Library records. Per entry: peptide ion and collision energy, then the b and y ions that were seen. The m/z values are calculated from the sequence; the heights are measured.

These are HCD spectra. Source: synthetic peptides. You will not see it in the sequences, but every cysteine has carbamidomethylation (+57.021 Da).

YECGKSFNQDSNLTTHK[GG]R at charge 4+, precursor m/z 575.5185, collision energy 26
277.662|1.00 y3 2+
293.113|18.99 b2
378.709|2.00 y5 2+
417.257|2.00 y2
453.144|3.00 b3
492.273|2.00 y7 2+
535.789|9.00 y8 2+
554.316|3.00 y3
593.302|11.00 y9 2+
597.303|2.00 y14 3+
616.310|16.00 y15 3+
655.363|6.00 y4
657.331|8.00 y10 2+
669.654|100.00 y16 3+
712.668|26.00 y17 3+
714.353|4.00 y11 2+
715.786|1.00 b12 2+
756.411|6.00 y5
787.887|1.00 y12 2+
831.403|6.00 y13 2+
872.361|1.00 b7
983.538|2.00 y7

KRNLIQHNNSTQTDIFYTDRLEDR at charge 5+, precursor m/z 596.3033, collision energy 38
175.119|87.50 y1
285.203|4.69 b2
290.146|39.06 y2
344.690|35.94 y5 2+
373.544|10.94 b9 3+
399.246|4.69 b3
402.204|6.25 y6 2+
419.188|3.12 y3
445.770|17.19 b7 2+
452.728|21.88 y7 2+
502.791|23.44 b8 2+
512.330|6.25 b4
532.273|14.06 y4
534.259|54.69 y8 2+
559.812|37.50 b9 2+
603.329|20.31 b10 2+
607.794|100.00 y9 2+
625.414|17.19 b5
653.852|15.62 b11 2+
664.336|54.69 y10 2+
717.882|9.38 b12 2+
721.849|26.56 y11 2+
753.473|18.75 b6
772.373|29.69 y12 2+
825.919|15.62 b14 2+
836.402|4.69 y13 2+

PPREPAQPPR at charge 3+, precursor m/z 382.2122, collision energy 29
175.119|7.00 y1
185.116|3.00 y3 2+
240.632|4.00 b4 2+
272.172|4.00 y2
289.158|3.00 b5 2+
324.677|4.00 b6 2+
333.190|5.00 y6 2+
351.214|2.00 b3
369.224|23.00 y3
388.706|5.00 b7 2+
475.762|3.00 y8 2+
480.257|6.00 b4
497.283|5.00 y4
524.288|100.00 y9 2+
568.320|3.00 y5
648.346|10.00 b6
665.373|6.00 y6
776.405|2.00 b7
794.416|3.00 y7

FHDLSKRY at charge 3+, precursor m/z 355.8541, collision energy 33
169.595|2.00 y2 2+
182.081|6.00 y1
200.584|2.00 b3 2+
233.642|2.00 y3 2+
277.158|11.00 y4 2+
285.135|50.98 b2
333.700|12.00 y5 2+
338.182|47.00 y2
391.214|9.00 y6 2+
400.162|50.98 b3
459.743|68.99 y7 2+
466.277|43.99 y3
513.246|2.00 b4
553.309|100.00 y4
666.393|68.02 y5
781.420|89.99 y6

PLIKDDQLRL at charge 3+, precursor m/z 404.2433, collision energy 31
132.102|5.00 y1
211.144|24.00 b2
284.179|6.00 b5 2+
288.203|17.00 y2
324.228|5.00 b3
341.692|11.00 b6 2+
401.287|28.00 y3
405.721|1.00 b7 2+
444.251|100.00 y7 2+
500.793|52.98 y8 2+
529.346|32.01 y4
540.314|2.00 b9 2+
557.335|33.01 y9 2+
567.350|5.00 b5
644.373|22.00 y5
682.377|1.00 b6
759.400|70.02 y6
887.495|52.00 y7
1000.579|3.00 y8

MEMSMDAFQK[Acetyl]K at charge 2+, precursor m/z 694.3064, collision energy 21
147.113|13.00 y1
261.090|100.00 b2
317.218|15.00 y2
392.131|25.00 b3
445.277|16.00 y3
455.229|1.00 y7 2+
479.163|17.00 b4
498.745|3.00 y8 2+
564.265|54.98 y9 2+
592.345|24.00 y4
610.203|7.00 b5
621.254|1.00 b10 2+
628.786|12.00 y10 2+
663.382|23.00 y5
725.230|10.00 b6
778.409|52.00 y6
796.267|7.00 b7
909.450|36.01 y7
943.336|6.00 b8
996.482|71.00 y8
1071.394|5.00 b9
1127.522|85.01 y9
1241.500|10.00 b10
1256.565|10.00 y10